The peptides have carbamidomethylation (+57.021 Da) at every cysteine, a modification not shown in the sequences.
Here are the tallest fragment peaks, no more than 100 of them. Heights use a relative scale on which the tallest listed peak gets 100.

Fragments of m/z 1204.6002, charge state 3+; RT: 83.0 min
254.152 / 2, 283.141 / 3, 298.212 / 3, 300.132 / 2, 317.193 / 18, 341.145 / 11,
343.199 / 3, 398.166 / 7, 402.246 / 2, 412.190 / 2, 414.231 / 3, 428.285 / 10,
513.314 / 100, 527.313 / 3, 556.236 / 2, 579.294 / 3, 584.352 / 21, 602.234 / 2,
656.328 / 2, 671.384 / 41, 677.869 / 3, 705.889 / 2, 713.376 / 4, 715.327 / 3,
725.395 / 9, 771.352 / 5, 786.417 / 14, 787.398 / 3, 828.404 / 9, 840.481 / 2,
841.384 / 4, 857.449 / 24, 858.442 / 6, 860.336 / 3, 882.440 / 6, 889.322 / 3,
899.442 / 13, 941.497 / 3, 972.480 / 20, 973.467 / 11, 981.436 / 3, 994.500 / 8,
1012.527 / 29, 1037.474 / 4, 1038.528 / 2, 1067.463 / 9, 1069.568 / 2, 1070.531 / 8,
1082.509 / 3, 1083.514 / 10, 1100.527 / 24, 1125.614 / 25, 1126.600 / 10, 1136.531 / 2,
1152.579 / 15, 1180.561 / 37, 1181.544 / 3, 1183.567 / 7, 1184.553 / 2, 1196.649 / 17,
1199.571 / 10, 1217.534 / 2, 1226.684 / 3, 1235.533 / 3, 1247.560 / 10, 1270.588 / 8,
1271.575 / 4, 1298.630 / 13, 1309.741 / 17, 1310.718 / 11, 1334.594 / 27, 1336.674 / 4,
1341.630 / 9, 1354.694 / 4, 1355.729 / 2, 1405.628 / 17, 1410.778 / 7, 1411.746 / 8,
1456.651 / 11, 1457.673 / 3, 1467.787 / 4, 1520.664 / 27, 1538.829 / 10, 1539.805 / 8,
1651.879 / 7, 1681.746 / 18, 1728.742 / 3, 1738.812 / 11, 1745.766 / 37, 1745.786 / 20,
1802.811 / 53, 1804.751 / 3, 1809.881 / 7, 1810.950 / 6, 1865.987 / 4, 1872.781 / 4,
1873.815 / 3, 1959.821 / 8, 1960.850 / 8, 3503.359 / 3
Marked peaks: 317.19 [y(3)], 513.31 [y(5)], 584.35 [y(6)], 671.38 [y(7)], 786.42 [y(8)], 857.45 [y(9)], 972.48 [y(10)], 1100.53 [y(11)], 1247.56 [y(12)], 1334.59 [y(13)], 1405.63 [y(14)], 1520.66 [y(15)], 1745.79 [y(18)], 1802.81 [y(19)], 1873.82 [y(20)], 1960.85 [y(21)], 1037.47 [y(22) 2+], 298.21 [b(3)], 656.33 [b(7)], 771.35 [b(8)], 899.44 [b(9)], 1012.53 [b(10)], 1125.61 [b(11)], 1196.65 [b(12)], 1309.74 [b(13)], 1410.78 [b(14)], 705.89 [b(14) 2+], 1467.79 [b(15)], 1538.83 [b(16)], 1082.51 [y(11)-H2O], 1083.51 [y(11)-NH3], 1183.57 [y(12)-CH4SO], 1341.63 [y(14)-CH4SO], 1728.74 [y(18)-NH3], 1199.57 [y(26)-H2O 2+], 725.40 [b(15)-H2O 2+], 283.14 [int AGPG], 341.15 [int PGAD], 343.20 [int ALTG]
Peptide matches:
1) AILGDGEDKLLALTGAISAGPGADASM(ox)QDADSAPVAAR (prob. 99%)
Elemental formula: C151H251N43O57S | Monoisotopic mass: 3610.7785 Da | Mass error: +0.1 ppm | Bond coverage: 27 of 37 | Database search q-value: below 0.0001 | From protein: PCI domain-containing protein (SMACR_06143, A0A8S8ZEF2) | Protein's organism: Sordaria macrospora | Observed mass: 3610.779 Da | Order not shown by the fragments: A1-L3, G4-E7, P21-A23, P34-V35, A36-R38

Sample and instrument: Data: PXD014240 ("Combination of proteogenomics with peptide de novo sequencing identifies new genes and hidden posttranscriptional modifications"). Organism of origin: Sordaria macrospora. Sample conditions: strain: R19027 (wild type); genotype: wild type; genome: PRJNA391581; material: mycelium; time: 7 days; medium: BMM liquid medium; method: trypsin digestion, pH 8. Digestion was done with trypsin.